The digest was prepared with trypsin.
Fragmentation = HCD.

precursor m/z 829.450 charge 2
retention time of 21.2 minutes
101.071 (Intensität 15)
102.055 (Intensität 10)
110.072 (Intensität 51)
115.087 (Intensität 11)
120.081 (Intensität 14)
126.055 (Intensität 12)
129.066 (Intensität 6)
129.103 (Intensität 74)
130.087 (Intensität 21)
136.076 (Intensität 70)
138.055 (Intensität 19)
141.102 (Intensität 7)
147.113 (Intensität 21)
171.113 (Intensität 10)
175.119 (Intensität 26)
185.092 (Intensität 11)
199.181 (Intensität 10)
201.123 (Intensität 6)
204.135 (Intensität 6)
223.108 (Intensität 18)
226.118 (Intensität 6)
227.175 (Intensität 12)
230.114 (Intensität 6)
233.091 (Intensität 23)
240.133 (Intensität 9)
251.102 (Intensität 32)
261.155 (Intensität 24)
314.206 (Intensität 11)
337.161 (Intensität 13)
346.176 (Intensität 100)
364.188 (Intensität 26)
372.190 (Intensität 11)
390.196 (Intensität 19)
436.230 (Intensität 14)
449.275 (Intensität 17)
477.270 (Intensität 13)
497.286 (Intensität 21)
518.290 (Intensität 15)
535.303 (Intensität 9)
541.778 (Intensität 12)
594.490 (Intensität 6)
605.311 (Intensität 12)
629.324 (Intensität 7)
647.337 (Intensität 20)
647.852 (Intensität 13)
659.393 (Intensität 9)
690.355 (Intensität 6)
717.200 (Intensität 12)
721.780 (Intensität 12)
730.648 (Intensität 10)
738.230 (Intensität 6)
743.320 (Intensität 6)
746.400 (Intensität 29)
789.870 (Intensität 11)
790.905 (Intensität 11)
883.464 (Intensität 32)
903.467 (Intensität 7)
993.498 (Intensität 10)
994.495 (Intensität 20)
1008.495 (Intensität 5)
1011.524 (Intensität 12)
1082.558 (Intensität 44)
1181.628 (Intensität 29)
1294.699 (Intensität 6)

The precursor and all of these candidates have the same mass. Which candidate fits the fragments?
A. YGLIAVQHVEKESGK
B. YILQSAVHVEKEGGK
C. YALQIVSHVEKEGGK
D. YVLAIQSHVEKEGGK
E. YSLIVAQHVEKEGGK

Option E: YSLIVAQHVEKEGGK.

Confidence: 0.99
Ions assigned: 101.07 immonium Q; 102.06 immonium E; 110.07 immonium H; 129.10 y(1)-H2O; 130.09 y(1)-NH3; 136.08 immonium Y; 147.11 y(1); 171.11 internal VA; 199.18 internal LI-CO; 201.12 internal SL; 204.14 y(2); 223.11 a(2); 227.18 internal LI; 233.09 b(2)-H2O; 251.10 b(2); 261.16 y(3); 314.21 internal SLI; 337.16 internal AQH; 346.18 b(3)-H2O; 364.19 b(3); 372.19 y(4)-H2O; 390.20 y(4); 436.23 internal VAQH; 449.28 a(4); 477.27 b(4); 497.29 b(9)-H2O(2+); 518.29 y(5); 541.78 y(10)(2+); 629.32 y(6)-H2O; 647.34 y(6); 647.85 y(12)(2+); 746.40 y(7); 883.46 y(8); 993.50 y(9)-H2O; 994.50 y(9)-NH3; 1011.52 y(9); 1082.56 y(10); 1181.63 y(11); 1294.70 y(12)